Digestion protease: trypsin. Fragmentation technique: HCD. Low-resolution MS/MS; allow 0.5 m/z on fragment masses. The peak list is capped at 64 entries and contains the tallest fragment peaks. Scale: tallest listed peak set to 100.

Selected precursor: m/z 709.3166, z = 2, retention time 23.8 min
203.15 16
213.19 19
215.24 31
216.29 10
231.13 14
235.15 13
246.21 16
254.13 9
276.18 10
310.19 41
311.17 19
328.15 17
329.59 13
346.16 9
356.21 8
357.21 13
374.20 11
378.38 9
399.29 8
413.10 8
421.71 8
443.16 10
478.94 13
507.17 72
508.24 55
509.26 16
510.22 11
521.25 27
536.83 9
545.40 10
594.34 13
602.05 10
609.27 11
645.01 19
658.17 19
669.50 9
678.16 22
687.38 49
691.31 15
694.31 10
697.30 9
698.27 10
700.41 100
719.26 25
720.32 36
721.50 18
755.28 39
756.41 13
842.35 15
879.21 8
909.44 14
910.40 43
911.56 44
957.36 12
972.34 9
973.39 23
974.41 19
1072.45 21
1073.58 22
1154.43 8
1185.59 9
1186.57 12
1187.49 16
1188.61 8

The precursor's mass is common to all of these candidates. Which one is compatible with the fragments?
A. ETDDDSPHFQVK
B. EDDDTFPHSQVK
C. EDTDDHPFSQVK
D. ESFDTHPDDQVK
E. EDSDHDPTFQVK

A

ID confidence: very high
Annotation:
m/z 246.21: y(2)
m/z 374.20: y(3)
m/z 521.25: y(4)
m/z 658.17: y(5)
m/z 755.28: y(6)
m/z 378.38: y(6)++
m/z 842.35: y(7)
m/z 421.71: y(7)++
m/z 957.36: y(8)
m/z 1072.45: y(9)
m/z 536.83: y(9)++
m/z 1187.49: y(10)
m/z 594.34: y(10)++
m/z 231.13: b(2)
m/z 346.16: b(3)
m/z 356.21: y(3)-H2O
m/z 357.21: y(3)-NH3
m/z 328.15: b(3)-H2O
m/z 443.16: b(4)-H2O
m/z 879.21: b(8)-H2O
m/z 1154.43: b(10)-H2O
m/z 203.15: a(2)
m/z 645.01: y(11)++ or b(6)-H2O
m/z 700.41: precursor-H2O++
m/z 756.41: y(6) iso1
m/z 1188.61: y(10) iso1